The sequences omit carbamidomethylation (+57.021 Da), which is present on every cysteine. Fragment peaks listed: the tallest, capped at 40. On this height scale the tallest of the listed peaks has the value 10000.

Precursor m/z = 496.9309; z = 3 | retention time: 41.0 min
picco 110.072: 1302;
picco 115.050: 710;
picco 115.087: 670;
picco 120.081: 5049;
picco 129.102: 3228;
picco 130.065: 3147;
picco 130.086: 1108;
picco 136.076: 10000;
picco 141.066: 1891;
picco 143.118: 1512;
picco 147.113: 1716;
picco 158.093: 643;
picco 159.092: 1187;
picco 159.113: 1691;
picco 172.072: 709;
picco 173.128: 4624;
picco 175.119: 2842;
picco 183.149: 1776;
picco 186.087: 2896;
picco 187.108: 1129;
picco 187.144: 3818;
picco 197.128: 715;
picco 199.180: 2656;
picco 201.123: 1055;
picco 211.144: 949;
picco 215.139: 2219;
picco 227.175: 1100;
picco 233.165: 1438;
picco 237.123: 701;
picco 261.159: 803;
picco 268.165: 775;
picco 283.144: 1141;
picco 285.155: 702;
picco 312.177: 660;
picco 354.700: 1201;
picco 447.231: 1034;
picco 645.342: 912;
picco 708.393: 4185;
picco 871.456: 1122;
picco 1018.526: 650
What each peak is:
| m/z | ion |
|---|---|
| 110.072 | imm H |
| 115.050 | b2+ |
| 120.081 | imm F |
| 136.076 | imm Y |
| 158.093 | a3+ |
| 159.092 | imm W |
| 175.119 | y1+ |
| 183.149 | PI-CO internal |
| 186.087 | b3+ |
| 187.144 | TL-CO internal |
| 197.128 | TL-H2O internal |
| 211.144 | PI internal |
| 215.139 | TL internal |
| 233.165 | LF-CO internal |
| 261.159 | LF internal |
| 312.177 | y2+ |
| 354.700 | y5++ |
| 708.393 | y5+ |
| 871.456 | y6+ |
| 1018.526 | y7+ |
Putative peptide: GGAATLFYPIWHR
Conf.: high
Mods: none
Elemental formula: C72H101N19O16
Calculated monoisotopic mass: 1487.7674 Da
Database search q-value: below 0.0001
Organism: Aliivibrio salmonicida
Measured neutral mass: 1487.771 Da

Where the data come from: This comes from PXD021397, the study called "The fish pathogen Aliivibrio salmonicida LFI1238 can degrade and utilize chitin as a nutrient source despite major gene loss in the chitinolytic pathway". The sample was obtained from Aliivibrio salmonicida LFI1238. Conditions of this sample: strain: LFI1238; medium: minimal medium with 1% beta-chitin as sole carbon source; time: mid-exponential phase. Proteins were proteolysed with trypsin. Acquisition details: instrument Q Exactive, fragmentation HCD.